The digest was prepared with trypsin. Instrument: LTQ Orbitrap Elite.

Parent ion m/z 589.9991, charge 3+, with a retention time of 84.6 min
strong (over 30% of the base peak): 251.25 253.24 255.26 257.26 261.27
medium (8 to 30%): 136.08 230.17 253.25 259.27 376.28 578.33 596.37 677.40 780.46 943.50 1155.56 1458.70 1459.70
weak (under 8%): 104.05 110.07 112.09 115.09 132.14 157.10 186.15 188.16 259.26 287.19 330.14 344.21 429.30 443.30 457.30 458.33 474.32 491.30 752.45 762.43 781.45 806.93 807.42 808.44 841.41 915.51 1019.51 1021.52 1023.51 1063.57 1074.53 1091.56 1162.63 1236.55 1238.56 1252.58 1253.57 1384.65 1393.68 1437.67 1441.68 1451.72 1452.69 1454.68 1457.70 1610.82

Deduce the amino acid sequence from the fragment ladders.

Precursor m/z 589.9991, charge 3+, neutral mass 1766.975 Da.

Stepping through the y ions from the C-terminus, beginning from water plus a proton (19.018):
y1 376.28: +357.26 = K(+229.16)
y2 491.30: +115.02 = D
y3 578.33: +87.03 = S
y4 677.40: +99.07 = V
y5 808.44: +131.04 = M
Step from the last y ion to MH+: 959.54 = an unresolved gap

The b ions, taken from the N-terminus, build up from a proton (1.007):
b1 287.19: +286.18 = G with the terminal +229.16
b2 344.21: +57.02 = G
b3 457.30: +113.09 = L/I

From b 457.30, y 808.44 and the neutral mass: 503.25 = an unresolved gap

From these steps alone: (tmt)-GGL(503.25 Da)MVSDK(tmt). Any L could be I.

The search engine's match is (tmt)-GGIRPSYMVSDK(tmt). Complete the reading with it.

503.25 Da is RPSY, whose residues add up to 503.249.
Its calculated mass is 1766.975 Da, and the precursor gives 1766.975.

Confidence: 99%
Fragment assignments:
- y1, 376.28
- y2, 491.30
- y3, 578.33
- y4, 677.40
- y5, 808.44
- b1, 287.19
- b2, 344.21
- b3, 457.30
- b4-NH3, 596.37
- b6-NH3, 780.46
- a3, 429.30
- immonium M, 104.05
- immonium R-NH3, 112.09
- immonium Y, 136.08
- tag ion, 230.17